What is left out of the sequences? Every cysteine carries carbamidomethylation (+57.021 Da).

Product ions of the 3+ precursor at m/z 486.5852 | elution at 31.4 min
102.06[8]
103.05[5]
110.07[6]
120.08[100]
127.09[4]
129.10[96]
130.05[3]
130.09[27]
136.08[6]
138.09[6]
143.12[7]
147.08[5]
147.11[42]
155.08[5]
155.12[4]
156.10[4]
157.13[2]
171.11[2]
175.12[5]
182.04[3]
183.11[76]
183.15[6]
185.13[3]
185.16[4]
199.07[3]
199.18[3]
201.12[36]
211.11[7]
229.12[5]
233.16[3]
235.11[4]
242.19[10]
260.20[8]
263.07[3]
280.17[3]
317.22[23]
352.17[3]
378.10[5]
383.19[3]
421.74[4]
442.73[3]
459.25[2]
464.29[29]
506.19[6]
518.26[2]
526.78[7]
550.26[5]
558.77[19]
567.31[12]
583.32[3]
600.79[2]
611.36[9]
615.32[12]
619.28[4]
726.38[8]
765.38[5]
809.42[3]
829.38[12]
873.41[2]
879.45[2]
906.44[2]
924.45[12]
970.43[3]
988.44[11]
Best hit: EVLKDM[Oxidation]DFFGIK - secure
Molecular formula: C67H104N14O20S
Matched intensity: 73%
Bond coverage: 10 of 11
Species: Acetivibrio thermocellus
Neutral mass: 1456.734 Da
Peaks accounted for: 147.11 y1 +K; 260.20 y2 +I; 317.22 y3 +G; 464.29 y4 +F; 611.36 y5 +F; 726.38 y6 +D; 873.41 y7 +M[Oxidation]; 988.44 y8 +D; 558.77 y9 2+ +K; 615.32 y10 2+ +L; 229.12 b2 +EV; 129.10 y1-H2O; 130.09 y1-NH3; 242.19 y2-H2O; 809.42 y7-CH4SO; 924.45 y8-CH4SO; 970.43 y8-H2O; 526.78 y9-CH4SO 2+; 550.26 y9-NH3 2+; 583.32 y10-CH4SO 2+; 211.11 b2-H2O; 567.31 b5-H2O; 829.38 b7-H2O; 102.06 a1; 201.12 a2; 143.12 GI-CO internal; 171.11 GI internal; 263.07 DM[Oxidation] internal; 352.17 FFG internal; 378.10 DM[Oxidation]D internal; 506.19 KDM[Oxidation]D internal; 120.08 imm(F)

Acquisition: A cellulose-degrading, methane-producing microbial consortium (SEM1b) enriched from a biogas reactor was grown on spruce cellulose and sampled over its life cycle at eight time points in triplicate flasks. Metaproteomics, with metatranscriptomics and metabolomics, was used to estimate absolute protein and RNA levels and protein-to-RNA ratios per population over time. Experimental condition: organism: SEM1b microbial consortium (Ruminiclostridium thermocellum, Coprothermobacter proteolyticus, Methanothermobacter thermautotrophicus and others); material: cells from culture; medium: spruce cellulose medium; time: 38 h. The protein sample was treated with trypsin for digestion. The spectra come from Q Exactive, and fragmentation was by HCD.